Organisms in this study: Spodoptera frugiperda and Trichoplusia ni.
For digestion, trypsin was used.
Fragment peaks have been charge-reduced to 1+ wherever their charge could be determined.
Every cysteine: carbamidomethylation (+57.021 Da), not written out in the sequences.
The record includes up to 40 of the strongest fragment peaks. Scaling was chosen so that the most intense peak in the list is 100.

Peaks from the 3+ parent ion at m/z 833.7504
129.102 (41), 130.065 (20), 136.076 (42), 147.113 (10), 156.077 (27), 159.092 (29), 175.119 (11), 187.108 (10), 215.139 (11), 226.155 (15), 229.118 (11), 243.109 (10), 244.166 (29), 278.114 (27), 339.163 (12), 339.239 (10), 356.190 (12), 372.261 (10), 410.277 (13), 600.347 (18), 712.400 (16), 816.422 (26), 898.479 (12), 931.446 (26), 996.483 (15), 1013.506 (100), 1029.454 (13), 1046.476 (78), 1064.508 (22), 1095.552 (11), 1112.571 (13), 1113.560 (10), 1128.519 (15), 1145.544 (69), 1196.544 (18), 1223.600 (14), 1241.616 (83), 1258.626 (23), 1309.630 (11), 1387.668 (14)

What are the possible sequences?
1. KPLATSNWDVEIVDDTDNNKPK	high

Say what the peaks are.
129.102 → y1-H2O
147.113 → y1
159.092 → immonium W
226.155 → b2
229.118 → int VE
244.166 → y2
339.239 → b3
372.261 → y3
410.277 → b4
600.347 → y5
712.400 → b7
816.422 → y7
898.479 → b8
931.446 → y8
996.483 → b9-NH3
1013.506 → b9
1029.454 → y9-NH3
1046.476 → y9
1095.552 → b10-NH3
1112.571 → b10
1128.519 → y10-NH3
1145.544 → y10
1223.600 → b11-H2O
1241.616 → b11
1258.626 → y11
1387.668 → y12

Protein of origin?
SFRICE_010656 (SFRICE_010656, A0A2H1V878, Spodoptera frugiperda), residues 426 to 447 (other genes whose proteins hold it: 1).

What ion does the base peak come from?
The peak at m/z 1013.506 is b9: the first 9 residues (KPLATSNWD), charge 1+.